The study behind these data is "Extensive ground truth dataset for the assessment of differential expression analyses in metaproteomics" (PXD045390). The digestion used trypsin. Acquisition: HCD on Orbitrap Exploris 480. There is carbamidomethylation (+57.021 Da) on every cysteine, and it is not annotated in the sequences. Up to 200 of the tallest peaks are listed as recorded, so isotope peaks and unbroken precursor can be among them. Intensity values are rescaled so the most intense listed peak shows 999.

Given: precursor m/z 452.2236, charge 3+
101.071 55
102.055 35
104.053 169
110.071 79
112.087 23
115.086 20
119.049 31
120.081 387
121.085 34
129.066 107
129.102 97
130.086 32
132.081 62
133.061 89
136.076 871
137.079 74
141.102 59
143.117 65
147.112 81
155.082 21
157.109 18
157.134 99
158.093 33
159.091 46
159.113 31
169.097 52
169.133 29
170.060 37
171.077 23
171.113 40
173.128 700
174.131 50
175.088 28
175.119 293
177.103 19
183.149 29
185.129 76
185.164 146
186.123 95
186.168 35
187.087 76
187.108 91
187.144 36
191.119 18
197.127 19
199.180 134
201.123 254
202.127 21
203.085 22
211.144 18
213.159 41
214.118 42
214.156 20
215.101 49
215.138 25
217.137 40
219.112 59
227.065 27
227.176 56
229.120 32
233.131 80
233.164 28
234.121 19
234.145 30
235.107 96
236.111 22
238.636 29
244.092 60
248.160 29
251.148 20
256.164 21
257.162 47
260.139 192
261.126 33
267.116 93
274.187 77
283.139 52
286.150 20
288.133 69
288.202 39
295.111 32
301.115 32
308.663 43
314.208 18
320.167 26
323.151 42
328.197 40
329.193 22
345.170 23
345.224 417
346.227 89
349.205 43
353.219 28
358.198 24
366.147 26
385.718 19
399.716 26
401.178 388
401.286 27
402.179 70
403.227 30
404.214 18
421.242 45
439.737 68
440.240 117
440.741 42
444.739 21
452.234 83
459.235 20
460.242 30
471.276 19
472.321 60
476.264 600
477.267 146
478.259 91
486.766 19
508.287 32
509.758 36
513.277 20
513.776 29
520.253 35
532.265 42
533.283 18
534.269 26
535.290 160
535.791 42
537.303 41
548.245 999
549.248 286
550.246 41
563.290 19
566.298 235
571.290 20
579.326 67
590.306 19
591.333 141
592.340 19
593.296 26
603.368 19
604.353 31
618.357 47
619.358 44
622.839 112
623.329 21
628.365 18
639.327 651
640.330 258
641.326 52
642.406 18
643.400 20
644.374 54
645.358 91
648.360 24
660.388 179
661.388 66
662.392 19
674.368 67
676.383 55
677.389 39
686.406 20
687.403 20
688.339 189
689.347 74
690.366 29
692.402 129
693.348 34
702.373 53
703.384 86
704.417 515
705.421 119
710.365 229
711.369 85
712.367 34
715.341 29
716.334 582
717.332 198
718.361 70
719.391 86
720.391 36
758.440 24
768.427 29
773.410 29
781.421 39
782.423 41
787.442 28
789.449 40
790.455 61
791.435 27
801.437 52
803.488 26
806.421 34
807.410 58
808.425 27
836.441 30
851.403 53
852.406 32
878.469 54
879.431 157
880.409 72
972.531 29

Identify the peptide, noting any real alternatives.
REDFPAYMAVR 0.99

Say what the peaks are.
m/z 102.06: E immonium
m/z 104.05: M immonium
m/z 112.09: R-NH3 immonium
m/z 120.08: F immonium
m/z 121.09: F immonium+i
m/z 136.08: Y immonium
m/z 137.08: Y immonium+i
m/z 141.10: internal-PA-CO
m/z 143.12: internal-AV-CO
m/z 157.11: y1-H2O
m/z 158.09: y1-NH3
m/z 169.10: internal-PA
m/z 171.11: internal-AV
m/z 175.09: internal-MA-CO
m/z 175.12: y1
m/z 203.09: internal-MA
m/z 235.11: internal-AY
m/z 236.11: internal-AY+i
m/z 238.64: y4²⁺
m/z 257.16: y2-NH3
m/z 267.12: internal-YM-CO
m/z 274.19: y2
m/z 286.15: b2
m/z 295.11: internal-YM
m/z 320.17: y5²⁺
m/z 323.15: b5²⁺
m/z 328.20: y3-NH3
m/z 345.22: y3
m/z 346.23: y3+i
m/z 366.15: internal-AYM
m/z 401.18: b3
m/z 402.18: b3+i
m/z 404.21: y7²⁺
m/z 459.24: y4-NH3
m/z 476.26: y4
m/z 477.27: y4+i
m/z 520.25: a4
m/z 548.25: b4
m/z 549.25: b4+i
m/z 639.33: y5
m/z 640.33: y5+i
m/z 688.34: a6
m/z 689.35: a6+i
m/z 710.37: y6
m/z 711.37: y6+i
m/z 712.37: y6+2i
m/z 716.33: b6
m/z 717.33: b6+i
m/z 807.41: y7
Another precursor seems to contribute: DQGMAILR/2 at m/z 452.24, with b2 244.09, y2 288.20, b3 301.12, y3 401.29, y4 472.32, y5 603.37, y6 660.39